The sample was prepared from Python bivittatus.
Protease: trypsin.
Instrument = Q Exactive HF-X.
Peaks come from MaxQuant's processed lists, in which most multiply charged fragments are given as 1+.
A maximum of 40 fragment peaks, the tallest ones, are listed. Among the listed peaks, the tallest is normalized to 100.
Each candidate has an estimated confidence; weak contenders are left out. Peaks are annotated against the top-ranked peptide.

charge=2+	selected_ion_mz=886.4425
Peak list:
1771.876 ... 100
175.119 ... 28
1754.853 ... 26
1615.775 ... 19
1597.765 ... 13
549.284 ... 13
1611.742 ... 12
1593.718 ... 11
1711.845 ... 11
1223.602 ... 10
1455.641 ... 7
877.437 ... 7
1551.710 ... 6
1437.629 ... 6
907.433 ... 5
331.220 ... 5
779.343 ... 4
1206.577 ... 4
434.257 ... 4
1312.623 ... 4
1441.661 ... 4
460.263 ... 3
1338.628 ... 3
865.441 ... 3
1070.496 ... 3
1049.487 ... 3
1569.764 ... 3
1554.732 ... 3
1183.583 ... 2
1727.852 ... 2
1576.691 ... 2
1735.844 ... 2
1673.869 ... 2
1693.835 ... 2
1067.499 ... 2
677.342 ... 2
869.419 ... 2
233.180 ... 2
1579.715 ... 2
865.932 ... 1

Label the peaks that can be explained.
- y1 +R, 175.119
- y2 +R, 331.220
- y3 +E, 460.263
- y9, 1223.602
- y10 +D, 1338.628
- b1 +[TMTpro]-E, 434.257
- b2 +D, 549.284
- b3 +Q, 677.342
- b5 +TE, 907.433
- b6 +Y, 1070.496
- b7 +L, 1183.583
- b8 +E, 1312.623
- b9 +E, 1441.661
- b10 +R, 1597.765
- y9-NH3, 1206.577
- a10, 1569.764
- p-H2O++, 877.437
- p, 1771.876

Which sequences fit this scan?
- [TMTpro]-EDQTEYLEERR	99%

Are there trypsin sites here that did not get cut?
1, after R10.

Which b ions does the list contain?
b1, b2, b3, b5, b6, b7, b8, b9 and b10.

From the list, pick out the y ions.
y1, y2, y3, y9 and y10.